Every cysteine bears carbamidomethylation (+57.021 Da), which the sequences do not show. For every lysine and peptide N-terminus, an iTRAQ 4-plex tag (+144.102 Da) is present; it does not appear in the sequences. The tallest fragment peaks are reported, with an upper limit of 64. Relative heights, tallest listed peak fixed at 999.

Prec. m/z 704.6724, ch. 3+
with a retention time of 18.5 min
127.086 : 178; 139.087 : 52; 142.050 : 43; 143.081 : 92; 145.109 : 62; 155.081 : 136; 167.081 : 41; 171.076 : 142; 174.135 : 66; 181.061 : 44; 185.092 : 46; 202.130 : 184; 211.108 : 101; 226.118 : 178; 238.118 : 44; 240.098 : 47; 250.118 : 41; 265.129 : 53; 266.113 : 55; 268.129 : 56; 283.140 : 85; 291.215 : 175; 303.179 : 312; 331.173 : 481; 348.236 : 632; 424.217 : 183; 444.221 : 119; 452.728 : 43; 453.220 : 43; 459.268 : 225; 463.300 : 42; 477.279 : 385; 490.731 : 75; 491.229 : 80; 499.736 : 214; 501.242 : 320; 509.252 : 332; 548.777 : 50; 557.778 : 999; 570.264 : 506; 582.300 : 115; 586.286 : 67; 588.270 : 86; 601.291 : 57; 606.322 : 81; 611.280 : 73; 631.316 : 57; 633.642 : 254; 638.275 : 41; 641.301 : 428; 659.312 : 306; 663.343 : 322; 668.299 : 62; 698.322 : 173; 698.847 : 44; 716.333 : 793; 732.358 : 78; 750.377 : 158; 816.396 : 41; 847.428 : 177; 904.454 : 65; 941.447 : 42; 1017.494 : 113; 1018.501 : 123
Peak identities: 127.086 is int(GP-CO), 143.081 is int(P(+15.99)G-CO), 145.109 is tag ion, 155.081 is int(GP), 167.081 is int(PS-H2O), 171.076 is int(P(+15.99)G), 174.135 is a1+, 185.092 is int(PS), 202.130 is b1+, 211.108 is int(PP(+15.99)), 226.118 is int(PQ), 268.129 is int(GPP(+15.99)), 283.140 is int(GPQ), 291.215 is y1+, 303.179 is a2+, 331.173 is b2+, 348.236 is y2+, 424.217 is y7++, 444.221 is b3+, 452.728 is y8++, 459.268 is y3-H2O+, 477.279 is y3+, 501.242 is b4+, 509.252 is y9++, 548.777 is y10-H2O++, 557.778 is y10++, 570.264 is b5-H2O+, 586.286 is y11++, 588.270 is b5+, 606.322 is y4+, 631.316 is a6+, 641.301 is b6-H2O+, 659.312 is b6+, 663.343 is y5+, 698.322 is b7-H2O+, 698.847 is y13++, 716.333 is b7+, 732.358 is y6-H2O+, 750.377 is y6+, 847.428 is y7+, 904.454 is y8+, 941.447 is b9+, 1017.494 is y9+, 1018.501 is y9+ isotope
Match: GEP(+15.99)GSAGPQGPP(+15.99)GPSGEEGK, probability 75%

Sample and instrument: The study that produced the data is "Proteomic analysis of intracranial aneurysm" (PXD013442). Sample origin: Homo sapiens. Conditions of this sample: material: brain vessel tissue; groups in itraq mix: control and three intracranial aneurysm subgroups (pooled). The proteins underwent trypsin digestion. Fragmentation was carried out by HCD, with LTQ Orbitrap as the instrument.